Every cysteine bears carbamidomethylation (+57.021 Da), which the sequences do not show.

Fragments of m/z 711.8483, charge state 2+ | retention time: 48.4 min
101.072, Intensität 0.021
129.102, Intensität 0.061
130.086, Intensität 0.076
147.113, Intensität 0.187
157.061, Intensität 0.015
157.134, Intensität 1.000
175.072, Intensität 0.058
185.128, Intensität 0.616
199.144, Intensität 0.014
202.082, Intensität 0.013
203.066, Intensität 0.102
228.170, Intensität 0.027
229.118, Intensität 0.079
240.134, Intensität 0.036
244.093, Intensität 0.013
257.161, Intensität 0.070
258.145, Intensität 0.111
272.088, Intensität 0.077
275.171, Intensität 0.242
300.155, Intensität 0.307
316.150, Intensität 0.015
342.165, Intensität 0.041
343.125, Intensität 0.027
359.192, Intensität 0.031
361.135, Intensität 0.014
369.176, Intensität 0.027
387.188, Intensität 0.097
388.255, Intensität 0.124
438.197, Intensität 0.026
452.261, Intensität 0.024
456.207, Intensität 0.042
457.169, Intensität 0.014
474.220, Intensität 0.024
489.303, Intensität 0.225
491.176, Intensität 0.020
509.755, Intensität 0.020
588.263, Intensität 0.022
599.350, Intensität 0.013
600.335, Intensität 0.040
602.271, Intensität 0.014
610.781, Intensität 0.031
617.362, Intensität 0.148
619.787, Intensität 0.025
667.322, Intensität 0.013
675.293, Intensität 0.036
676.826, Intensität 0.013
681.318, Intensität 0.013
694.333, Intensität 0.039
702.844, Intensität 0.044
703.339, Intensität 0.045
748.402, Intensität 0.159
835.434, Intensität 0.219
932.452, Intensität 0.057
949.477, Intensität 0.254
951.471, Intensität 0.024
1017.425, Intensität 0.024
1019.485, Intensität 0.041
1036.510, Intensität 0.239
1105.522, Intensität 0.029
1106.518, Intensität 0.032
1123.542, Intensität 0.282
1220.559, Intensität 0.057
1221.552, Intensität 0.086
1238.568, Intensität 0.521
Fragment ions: [(101.072, "immonium Q"), (129.102, "y1-H2O"), (130.086, "y1-NH3"), (147.113, "y1"), (157.061, "int(SS-H2O)"), (157.134, "a2"), (175.072, "int(SS)"), (185.128, "b2"), (202.082, "int(SN)"), (203.066, "int(DS)"), (229.118, "int(LD)"), (257.161, "y2-H2O"), (258.145, "y2-NH3"), (275.171, "y2"), (300.155, "b3"), (316.150, "int(LDS)"), (359.192, "a4"), (369.176, "b4-H2O"), (387.188, "b4"), (388.255, "y3"), (456.207, "b5-H2O"), (474.220, "b5"), (489.303, "y4"), (509.755, "y9-H2O(2+)"), (588.263, "b6"), (599.350, "y5-H2O"), (600.335, "y5-NH3"), (610.781, "y11-H2O(2+)"), (617.362, "y5"), (619.787, "y11(2+)"), (667.322, "y12-H2O(2+)"), (675.293, "b7"), (702.844, "precursor-H2O(2+)"), (703.339, "precursor-NH3(2+)"), (748.402, "y6"), (835.434, "y7"), (932.452, "y8-NH3"), (949.477, "y8"), (1017.425, "b10-H2O"), (1019.485, "y9-NH3"), (1036.510, "y9"), (1105.522, "y10-H2O"), (1106.518, "y10-NH3"), (1123.542, "y10"), (1220.559, "y11-H2O"), (1221.552, "y11-NH3"), (1238.568, "y11")]
Best match: ALDSSNSMQTIQK (0.99)
Formula: C57H99N17O23S | Calculated monoisotopic mass: 1421.6820 Da | Error: +0.0 ppm | Share of listed intensity explained: 93% | Bond coverage: 11 of 12 | Source protein: Keratin, type I cytoskeletal 18 (KRT18, P05783) | Protein positions: 395-407 | Organism: Homo sapiens | Residues the ladder does not order: A1-L2

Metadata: Organism(s): Homo sapiens. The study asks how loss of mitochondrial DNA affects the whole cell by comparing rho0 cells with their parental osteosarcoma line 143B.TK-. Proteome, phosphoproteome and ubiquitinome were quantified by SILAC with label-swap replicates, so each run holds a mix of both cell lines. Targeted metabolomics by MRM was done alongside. Sample details: material: cells; strain: 143B.TK- and its rho0 derivative (mixed); method: SILAC labelling, Q Exactive; silac mix: rho0 cells versus parental 143B.TK- cells. Fragmentation = HCD.